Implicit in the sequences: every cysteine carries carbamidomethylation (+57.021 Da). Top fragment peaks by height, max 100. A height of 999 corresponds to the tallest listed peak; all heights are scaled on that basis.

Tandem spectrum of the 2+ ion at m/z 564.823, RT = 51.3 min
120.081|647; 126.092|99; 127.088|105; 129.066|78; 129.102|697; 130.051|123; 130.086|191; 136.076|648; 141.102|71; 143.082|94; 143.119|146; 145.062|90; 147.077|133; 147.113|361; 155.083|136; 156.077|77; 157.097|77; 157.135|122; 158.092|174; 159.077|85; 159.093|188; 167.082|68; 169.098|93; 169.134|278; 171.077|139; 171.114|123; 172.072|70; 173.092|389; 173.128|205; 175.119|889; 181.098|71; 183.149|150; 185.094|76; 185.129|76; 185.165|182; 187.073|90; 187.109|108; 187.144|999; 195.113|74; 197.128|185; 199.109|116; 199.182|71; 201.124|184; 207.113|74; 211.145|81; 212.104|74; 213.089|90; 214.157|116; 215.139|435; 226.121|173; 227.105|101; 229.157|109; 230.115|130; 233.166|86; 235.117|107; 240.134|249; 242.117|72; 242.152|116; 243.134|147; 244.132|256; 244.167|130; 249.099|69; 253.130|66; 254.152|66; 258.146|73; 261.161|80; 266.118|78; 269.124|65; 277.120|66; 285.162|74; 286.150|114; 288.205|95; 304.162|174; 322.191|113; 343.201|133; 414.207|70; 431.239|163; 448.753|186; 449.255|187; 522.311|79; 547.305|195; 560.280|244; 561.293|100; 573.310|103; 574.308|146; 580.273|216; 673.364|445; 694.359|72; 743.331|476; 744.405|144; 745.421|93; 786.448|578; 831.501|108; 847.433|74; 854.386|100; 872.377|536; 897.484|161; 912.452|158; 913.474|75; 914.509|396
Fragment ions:
175.12	y1
431.24	y3
560.28	y4
673.36	y5
786.45	y6
914.51	y7
215.14	b2
343.20	b3
158.09	y1-NH3
286.15	y2-NH3
414.21	y3-NH3
897.48	y7-NH3
448.75	y7-H2O++
197.13	b2-H2O
187.14	a2
449.26	y7-H2O++ isotope
Potential peptides:
1. TLQLLEQQR [99%]
Modified residues: none
Matched intensity: 30%
Cleavages seen: 6 of 8
Measured neutral mass: 1127.631 Da
Order taken from the database: T1-L2

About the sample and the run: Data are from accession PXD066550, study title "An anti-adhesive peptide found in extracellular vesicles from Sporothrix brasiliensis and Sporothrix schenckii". In terms of species, the sample is from Sporothrix sp. Peptides were generated by digestion with trypsin. Fragment spectra were generated by HCD and measured on Orbitrap Exploris 480.